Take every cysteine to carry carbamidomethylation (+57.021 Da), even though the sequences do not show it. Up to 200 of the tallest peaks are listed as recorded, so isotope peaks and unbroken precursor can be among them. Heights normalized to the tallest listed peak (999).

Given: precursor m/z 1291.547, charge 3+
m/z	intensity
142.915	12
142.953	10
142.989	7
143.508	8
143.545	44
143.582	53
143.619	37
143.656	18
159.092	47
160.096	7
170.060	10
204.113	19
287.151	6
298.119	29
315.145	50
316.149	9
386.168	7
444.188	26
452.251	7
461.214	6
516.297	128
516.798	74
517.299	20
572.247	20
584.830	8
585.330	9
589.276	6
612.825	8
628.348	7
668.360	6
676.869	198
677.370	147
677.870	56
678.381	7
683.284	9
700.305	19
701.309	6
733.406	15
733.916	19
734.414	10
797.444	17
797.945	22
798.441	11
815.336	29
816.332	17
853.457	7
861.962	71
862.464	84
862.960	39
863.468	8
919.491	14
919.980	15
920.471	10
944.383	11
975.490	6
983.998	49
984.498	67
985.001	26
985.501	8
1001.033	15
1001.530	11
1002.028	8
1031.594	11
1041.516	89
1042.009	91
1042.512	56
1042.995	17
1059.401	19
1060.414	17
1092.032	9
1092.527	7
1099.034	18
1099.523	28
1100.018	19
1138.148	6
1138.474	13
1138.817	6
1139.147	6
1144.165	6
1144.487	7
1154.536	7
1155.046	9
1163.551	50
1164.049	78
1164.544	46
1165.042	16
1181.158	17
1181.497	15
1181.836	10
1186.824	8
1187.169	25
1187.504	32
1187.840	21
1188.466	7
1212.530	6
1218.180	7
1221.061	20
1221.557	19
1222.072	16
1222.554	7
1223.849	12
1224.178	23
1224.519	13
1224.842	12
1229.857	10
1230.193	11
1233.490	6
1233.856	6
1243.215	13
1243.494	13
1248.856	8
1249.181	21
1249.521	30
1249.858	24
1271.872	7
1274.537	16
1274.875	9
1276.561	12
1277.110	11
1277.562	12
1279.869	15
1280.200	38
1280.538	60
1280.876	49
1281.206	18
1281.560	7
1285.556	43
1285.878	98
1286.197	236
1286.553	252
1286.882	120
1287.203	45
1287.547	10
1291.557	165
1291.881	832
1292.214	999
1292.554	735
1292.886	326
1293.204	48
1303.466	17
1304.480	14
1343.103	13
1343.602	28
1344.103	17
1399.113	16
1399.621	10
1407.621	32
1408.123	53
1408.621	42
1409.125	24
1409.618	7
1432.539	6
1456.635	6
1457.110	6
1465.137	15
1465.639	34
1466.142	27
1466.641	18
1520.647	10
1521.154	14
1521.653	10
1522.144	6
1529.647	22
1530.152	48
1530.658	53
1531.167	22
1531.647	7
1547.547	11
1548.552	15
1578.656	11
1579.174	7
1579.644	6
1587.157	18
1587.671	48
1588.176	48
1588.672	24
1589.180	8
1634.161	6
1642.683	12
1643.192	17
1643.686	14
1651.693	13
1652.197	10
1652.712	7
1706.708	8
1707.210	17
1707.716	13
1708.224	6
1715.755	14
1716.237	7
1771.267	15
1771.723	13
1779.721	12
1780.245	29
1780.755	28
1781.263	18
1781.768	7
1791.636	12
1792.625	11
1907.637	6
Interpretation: WQEQQDEDEDEDEDDEDEQIPSHPPRRPSHGK [high, 99%]
PTMs: none; Molecular formula: C158H230N48O67
Fragment ions: 676.869 y12++, 677.370 y12++ isotope, 516.297 y9++, 1042.009 y18++ isotope, 1041.516 y18++, 862.464 y15++ isotope, 1164.049 y20++ isotope, 516.798 y9++ isotope, 861.962 y15++, 984.498 y17++ isotope, 1042.512 y18++ 2nd isotope, 677.870 y12++ 2nd isotope, 1530.658 y26++ 2nd isotope, 1408.123 y24++ isotope, 315.145 b2, 1163.551 y20++, 983.998 y17++, 1587.671 y27++ isotope, 1588.176 y27++ 2nd isotope, 1530.152 y26++ isotope, 159.092 imm W, 1164.544 y20++ 2nd isotope, 1285.556 y22++, 1408.621 y24++ 2nd isotope, 862.960 y15++ 2nd isotope, 1465.639 y25++ isotope, 1407.621 y24++, 298.119 b2-NH3, 815.336 b6, 1343.602 y23++ isotope, 1466.142 y25++ 2nd isotope, 985.001 y17++ 2nd isotope, 444.188 b3, 1409.125 y24++ 3rd isotope, 1588.672 y27++ 3rd isotope, 1531.167 y26++ 3rd isotope, 797.945 y14++ isotope, 1529.647 y26++, 1221.061 y21++, 517.299 y9++ 2nd isotope, 572.247 b4, 1221.557 y21++ isotope, 700.305 b5, 1059.401 b8, 1587.157 y27++, 1466.641 y25++ 3rd isotope, 1099.034 y19++, 1303.466 b10, 797.444 y14++, 1344.103 y23++ 2nd isotope, 1707.210 y29-NH3++ isotope, 1643.192 y28-NH3++ isotope, 816.332 b6 isotope, 1399.113 y24-NH3++, 1165.042 y20++ 3rd isotope, 1771.267 y30-NH3++, 733.406 y13++, 1465.137 y25++, 1548.552 b12 isotope, 919.491 y16++, 1643.686 y28-NH3++ 2nd isotope, 1521.154 y26-H2O++ isotope, 1304.480 b10 isotope, 1707.716 y29-NH3++ 2nd isotope, 1343.103 y23++, 1791.636 b14, 1642.683 y28-NH3++, 1779.721 y30++, 1276.561 y22-H2O++, 1792.625 b14 isotope, 1547.547 b12, 1031.594 y9, 798.441 y14++ 2nd isotope, 944.383 b7, 1578.656 y27-NH3++, 1521.653 y26-H2O++ 2nd isotope, 1520.647 y26-H2O++, 1399.621 y24-NH3++ isotope, 585.330 y10++ isotope, 316.149 b2 isotope, 683.284 b5-NH3, 1155.046 y20-H2O++ isotope, 985.501 y17++ 3rd isotope, 863.468 y15++ 3rd isotope, 1706.708 y29-NH3++, 584.830 y10++, 853.457 y15-NH3++, 628.348 y11++, 1188.466 b9, 160.096 imm W isotope, 386.168 QEQ internal, 1154.536 y20-H2O++, 287.151 a2, 668.360 y12-NH3++, 1456.635 y25-NH3++, 701.309 b5 isotope, 1432.539 b11, 975.490 y17-NH3++, 1212.530 y21-NH3++, 1522.144 y26-H2O++ 3rd isotope, 1708.224 y29-NH3++ 3rd isotope

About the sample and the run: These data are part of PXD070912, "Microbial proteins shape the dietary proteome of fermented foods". Conditions of this sample: material: tempeh; extract: SDS lysate, S-Trap tryptic peptides. The protease used was trypsin. Tandem mass spectra were obtained on Orbitrap Exploris 480 by means of HCD fragmentation.